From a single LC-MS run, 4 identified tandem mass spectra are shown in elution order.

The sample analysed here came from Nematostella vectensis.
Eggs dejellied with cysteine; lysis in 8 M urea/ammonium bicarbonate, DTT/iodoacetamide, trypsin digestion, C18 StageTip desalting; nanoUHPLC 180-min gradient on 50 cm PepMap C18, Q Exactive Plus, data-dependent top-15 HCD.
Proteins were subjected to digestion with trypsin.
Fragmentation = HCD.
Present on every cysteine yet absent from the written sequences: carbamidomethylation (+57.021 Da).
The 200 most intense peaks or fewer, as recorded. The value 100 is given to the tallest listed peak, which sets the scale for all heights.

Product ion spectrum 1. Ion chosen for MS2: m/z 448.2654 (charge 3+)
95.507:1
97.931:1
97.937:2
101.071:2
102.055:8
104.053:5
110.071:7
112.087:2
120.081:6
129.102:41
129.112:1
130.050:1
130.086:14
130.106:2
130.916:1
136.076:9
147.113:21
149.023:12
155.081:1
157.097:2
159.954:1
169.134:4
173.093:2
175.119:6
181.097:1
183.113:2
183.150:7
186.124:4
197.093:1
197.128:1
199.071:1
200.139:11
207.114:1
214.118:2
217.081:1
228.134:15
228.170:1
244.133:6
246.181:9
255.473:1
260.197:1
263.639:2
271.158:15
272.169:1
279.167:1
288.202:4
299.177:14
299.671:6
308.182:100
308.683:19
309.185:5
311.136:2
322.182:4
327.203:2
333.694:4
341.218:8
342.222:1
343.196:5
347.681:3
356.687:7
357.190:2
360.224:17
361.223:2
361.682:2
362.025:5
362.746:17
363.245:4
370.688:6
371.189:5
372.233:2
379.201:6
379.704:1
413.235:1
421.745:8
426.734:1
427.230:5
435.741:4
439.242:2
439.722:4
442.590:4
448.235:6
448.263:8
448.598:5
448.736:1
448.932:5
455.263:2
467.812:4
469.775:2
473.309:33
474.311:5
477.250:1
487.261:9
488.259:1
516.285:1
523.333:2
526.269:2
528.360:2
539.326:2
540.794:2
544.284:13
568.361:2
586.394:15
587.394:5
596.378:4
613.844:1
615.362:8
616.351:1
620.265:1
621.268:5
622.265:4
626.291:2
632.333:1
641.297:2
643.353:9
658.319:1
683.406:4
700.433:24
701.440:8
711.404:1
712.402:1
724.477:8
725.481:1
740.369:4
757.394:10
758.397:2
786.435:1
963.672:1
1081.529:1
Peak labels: y1-H2O (129.10), y4 (473.31), y6 (700.43), y1 (147.11), y3 (360.22), y5 (586.39), y1-NH3 (130.09), b5 (544.28), b7 (757.39), b6 (643.35), b4 (487.26), y2 (246.18), NII internal (341.22), y6 iso1 (701.44), prec^3 (448.26), b7^2 (379.20), b7-NH3^2 (370.69), b4^2 (244.13), y4 iso1 (474.31), y3-NH3 (343.20), b7-NH3^2 iso1 (371.19), y5 iso1 (587.39), prec^3 iso1 (448.60), prec^3 iso2 (448.93), b8-NH3^2 (427.23), b7-NH3 (740.37), prec-NH3^3 (442.59), b8^2 (435.74), b6^2 (322.18), y6-NH3 (683.41), NIIN internal (455.26), VNI internal (327.20), b5-H2O^2 (263.64), b5-H2O (526.27), b10-NH3^2 (540.79), b3 (372.23), b7 iso1 (758.40), R-NH3 immonium (112.09), b8-H2O^2 (426.73), a1 (129.11), a5 (516.29), y2-H2O (228.17), NII internal iso1 (342.22), b7^2 iso1 (379.70)
ID: RKSDGVNIINVK [firm]
Mods: none | Monoisotopic mass: 1341.7728 Da | Matched intensity: 44% | Taxon: Nematostella vectensis

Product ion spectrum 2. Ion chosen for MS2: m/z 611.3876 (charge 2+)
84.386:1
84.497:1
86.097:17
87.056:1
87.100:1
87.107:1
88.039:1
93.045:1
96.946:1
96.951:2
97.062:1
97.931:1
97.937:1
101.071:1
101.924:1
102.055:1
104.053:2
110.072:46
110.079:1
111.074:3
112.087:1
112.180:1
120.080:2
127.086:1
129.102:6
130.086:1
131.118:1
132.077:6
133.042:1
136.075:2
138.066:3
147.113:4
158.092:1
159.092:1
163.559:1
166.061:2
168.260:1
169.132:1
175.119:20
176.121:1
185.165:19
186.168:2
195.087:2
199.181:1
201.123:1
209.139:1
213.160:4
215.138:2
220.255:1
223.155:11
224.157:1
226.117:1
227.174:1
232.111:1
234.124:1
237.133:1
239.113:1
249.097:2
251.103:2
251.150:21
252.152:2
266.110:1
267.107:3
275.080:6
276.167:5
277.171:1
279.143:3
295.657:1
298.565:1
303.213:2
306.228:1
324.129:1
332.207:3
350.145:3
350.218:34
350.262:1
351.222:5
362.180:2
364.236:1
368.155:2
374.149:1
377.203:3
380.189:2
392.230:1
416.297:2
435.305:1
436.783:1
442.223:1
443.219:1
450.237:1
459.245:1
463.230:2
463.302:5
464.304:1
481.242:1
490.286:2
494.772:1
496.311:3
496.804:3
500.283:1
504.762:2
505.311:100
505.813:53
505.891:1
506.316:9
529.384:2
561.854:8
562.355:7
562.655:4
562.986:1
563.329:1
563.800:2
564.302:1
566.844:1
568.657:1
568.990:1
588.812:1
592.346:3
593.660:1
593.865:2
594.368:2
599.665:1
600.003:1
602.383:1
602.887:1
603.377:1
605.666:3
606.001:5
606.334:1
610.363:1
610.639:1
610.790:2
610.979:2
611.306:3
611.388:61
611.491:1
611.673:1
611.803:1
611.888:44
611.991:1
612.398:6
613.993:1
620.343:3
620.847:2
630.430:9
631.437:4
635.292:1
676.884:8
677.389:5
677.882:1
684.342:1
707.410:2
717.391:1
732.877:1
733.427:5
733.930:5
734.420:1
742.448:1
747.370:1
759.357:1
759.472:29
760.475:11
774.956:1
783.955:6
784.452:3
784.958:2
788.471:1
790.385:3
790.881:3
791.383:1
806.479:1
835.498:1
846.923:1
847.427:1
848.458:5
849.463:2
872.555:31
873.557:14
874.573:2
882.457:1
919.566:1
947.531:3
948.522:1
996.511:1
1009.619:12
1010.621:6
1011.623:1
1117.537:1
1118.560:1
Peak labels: y8^2 (505.31), prec^2 (611.39), y8^2 iso1 (505.81), H immonium (110.07), b3 (350.22), y7 (872.56), y6 (759.47), IH internal (251.15), y1 (175.12), a2 (185.17), L/I immonium (86.10), y7 iso1 (873.56), y8 (1009.62), IH-CO internal (223.16), y6 iso1 (760.48), y5 (630.43), y8^2 iso2 (506.32), y9^2 (561.85), y9^2 iso1 (562.36), y8 iso1 (1010.62), b4 (463.30), b3 iso1 (351.22), b2 (213.16), y5 iso1 (631.44), y8-H2O^2 (496.31), b5 (592.35), b3-H2O (332.21), H immonium iso1 (111.07), y4 (529.38), y3 (416.30), y2 (303.21), a2 iso1 (186.17), IH internal iso1 (252.15), TL internal (215.14), prec-H2O^2 iso1 (602.89), a4 (435.31), E immonium (102.06), b7 (806.48), HLET internal (481.24), IH-CO internal iso1 (224.16), b4 iso1 (464.30), y1-NH3 (158.09), prec-H2O^2 (602.38), R-NH3 immonium (112.09), b8 (919.57), y7^2 (436.78), y8 iso2 (1011.62), y6-NH3 (742.45), LL internal (227.17), y1 iso1 (176.12), IHL internal (364.24), b7-H2O (788.47), L/I immonium iso1 (87.10), LL-CO internal (199.18)
ID: VIHLETLLKR [firm]
Mods: none | Monoisotopic mass: 1220.7605 Da | Matched intensity: 69%

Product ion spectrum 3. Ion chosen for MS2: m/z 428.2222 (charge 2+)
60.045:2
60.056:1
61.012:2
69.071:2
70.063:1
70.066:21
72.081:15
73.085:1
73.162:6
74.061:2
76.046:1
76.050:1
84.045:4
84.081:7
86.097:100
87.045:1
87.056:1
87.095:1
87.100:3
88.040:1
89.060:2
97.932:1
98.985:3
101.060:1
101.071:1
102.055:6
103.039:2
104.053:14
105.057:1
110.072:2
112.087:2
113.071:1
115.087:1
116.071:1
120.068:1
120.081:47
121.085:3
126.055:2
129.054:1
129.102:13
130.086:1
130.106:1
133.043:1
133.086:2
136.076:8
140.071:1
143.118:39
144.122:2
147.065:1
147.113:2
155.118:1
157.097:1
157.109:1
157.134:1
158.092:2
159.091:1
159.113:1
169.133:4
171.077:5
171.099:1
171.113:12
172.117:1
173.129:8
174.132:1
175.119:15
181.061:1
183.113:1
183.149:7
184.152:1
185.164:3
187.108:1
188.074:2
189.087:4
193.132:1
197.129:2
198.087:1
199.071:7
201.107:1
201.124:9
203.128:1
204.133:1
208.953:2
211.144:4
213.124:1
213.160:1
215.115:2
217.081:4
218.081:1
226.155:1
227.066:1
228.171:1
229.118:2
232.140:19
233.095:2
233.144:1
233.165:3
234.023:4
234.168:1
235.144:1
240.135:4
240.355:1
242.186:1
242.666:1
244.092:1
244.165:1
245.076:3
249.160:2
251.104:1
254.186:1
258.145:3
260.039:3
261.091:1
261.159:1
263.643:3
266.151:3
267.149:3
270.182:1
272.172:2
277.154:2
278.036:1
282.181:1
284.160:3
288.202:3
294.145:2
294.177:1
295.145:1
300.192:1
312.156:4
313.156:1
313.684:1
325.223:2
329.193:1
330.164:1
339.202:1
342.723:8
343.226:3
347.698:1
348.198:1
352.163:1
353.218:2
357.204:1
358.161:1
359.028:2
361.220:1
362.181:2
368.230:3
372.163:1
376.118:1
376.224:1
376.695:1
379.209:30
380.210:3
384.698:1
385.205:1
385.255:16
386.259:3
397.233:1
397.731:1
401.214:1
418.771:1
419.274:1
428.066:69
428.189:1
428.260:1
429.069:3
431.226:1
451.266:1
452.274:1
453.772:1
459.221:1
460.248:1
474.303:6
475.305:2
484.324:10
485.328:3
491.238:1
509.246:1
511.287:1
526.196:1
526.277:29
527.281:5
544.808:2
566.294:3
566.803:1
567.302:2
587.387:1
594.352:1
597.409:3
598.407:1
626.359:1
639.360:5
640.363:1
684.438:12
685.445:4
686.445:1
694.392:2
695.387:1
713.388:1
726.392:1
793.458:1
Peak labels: L/I immonium (86.10), F immonium (120.08), y3 (379.21), y4 (526.28), y2 (232.14), y1 (175.12), SI internal (201.12), SI-CO internal (173.13), b2-H2O (199.07), a1 (102.06), y4 iso1 (527.28), y5 (639.36), b3-H2O (312.16), a2 (189.09), E-H2O immonium (84.05), b2 (217.08), IF-CO internal (233.17), FF-CO internal (267.15), y3 iso1 (380.21), F immonium iso1 (121.09), y4^2 (263.64), y2-NH3 (215.12), y1-NH3 (158.09), S immonium (60.05), R-NH3 immonium (112.09), y3-NH3 (362.18), IF internal (261.16), FF internal (295.15), b4-H2O (459.22), y6 (726.39), y2 iso1 (233.14), y5 iso1 (640.36), y4-NH3 (509.25), y1-H2O (157.11), IF-CO internal iso1 (234.17), SI-H2O internal (183.11), SI-CO internal iso1 (174.13), FFG internal (352.16), b3-H2O iso1 (313.16), b3 (330.16)
ID: ESIFFGR [firm]
Mods: none | Monoisotopic mass: 854.4287 Da | Matched intensity: 43% | Taxon: Nematostella vectensis

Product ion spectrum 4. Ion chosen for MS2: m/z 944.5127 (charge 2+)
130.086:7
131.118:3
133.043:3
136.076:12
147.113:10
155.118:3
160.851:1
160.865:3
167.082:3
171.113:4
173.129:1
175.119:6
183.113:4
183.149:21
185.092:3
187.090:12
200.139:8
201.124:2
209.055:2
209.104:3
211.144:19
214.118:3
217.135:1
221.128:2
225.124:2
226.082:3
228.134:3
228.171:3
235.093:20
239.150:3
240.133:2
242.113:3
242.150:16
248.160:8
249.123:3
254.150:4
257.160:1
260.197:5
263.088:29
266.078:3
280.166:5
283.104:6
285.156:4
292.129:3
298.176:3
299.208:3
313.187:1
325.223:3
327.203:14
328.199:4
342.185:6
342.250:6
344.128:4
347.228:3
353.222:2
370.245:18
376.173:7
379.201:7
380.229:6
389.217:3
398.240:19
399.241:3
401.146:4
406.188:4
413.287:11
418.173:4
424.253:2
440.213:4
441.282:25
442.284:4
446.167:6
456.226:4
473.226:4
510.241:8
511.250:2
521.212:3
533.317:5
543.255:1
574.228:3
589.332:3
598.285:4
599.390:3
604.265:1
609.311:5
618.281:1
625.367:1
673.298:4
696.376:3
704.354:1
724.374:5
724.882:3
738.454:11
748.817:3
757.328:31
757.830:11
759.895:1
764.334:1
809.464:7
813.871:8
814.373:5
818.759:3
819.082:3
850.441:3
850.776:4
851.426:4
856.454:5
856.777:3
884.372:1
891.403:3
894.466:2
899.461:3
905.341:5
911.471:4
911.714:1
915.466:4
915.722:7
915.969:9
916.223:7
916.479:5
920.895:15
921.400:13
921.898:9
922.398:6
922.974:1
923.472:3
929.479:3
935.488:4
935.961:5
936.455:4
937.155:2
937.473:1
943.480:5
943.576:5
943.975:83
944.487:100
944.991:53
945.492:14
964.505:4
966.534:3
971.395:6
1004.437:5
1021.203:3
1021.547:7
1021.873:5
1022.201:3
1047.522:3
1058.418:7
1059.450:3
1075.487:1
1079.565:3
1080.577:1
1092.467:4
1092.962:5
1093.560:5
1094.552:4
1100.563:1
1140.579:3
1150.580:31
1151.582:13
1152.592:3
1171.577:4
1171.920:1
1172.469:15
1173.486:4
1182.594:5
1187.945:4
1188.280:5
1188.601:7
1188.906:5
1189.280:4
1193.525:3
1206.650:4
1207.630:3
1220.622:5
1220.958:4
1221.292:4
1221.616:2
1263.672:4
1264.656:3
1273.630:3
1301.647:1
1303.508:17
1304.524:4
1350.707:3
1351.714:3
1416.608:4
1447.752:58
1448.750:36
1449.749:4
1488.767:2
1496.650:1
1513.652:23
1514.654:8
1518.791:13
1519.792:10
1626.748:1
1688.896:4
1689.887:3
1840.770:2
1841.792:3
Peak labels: y12 (1447.75), y12 iso1 (1448.75), y9 (1150.58), b5 (441.28), b4 (370.25), GLA internal (242.15), y9 iso1 (1151.58), y13 (1518.79), Y immonium (136.08), a5 (413.29), b8 (738.45), y13 iso1 (1519.79), y1 (147.11), b2 (200.14), y1-NH3 (130.09), y6 (809.46), a4 (342.25), y12^2 (724.37), y2 (260.20), y4 (533.32), PSL-H2O internal (280.17), y12 iso2 (1449.75), y10 (1263.67), y15 (1688.90), b2-NH3 (183.11), b5 iso1 (442.28), y5 (696.38), y12^2 iso1 (724.88), y11 (1350.71), PSL internal (298.18), C(cam) immonium (133.04), y15 iso1 (1689.89), y11 iso1 (1351.71), b3-H2O (239.15), KGL internal (299.21), b11 (1079.57), y9 iso2 (1152.59), b4-NH3 (353.22), b5-NH3 (424.25), b3-NH3 (240.13), b7 (625.37), b11 iso1 (1080.58), b3 (257.16), PEDLY internal (618.28), y13^2 (759.90)
ID: AKGLAPSLPEDLYCLIK [firm]
Mods: only the fixed ones | Monoisotopic mass: 1887.0176 Da | Matched intensity: 27% | Taxon: Nematostella vectensis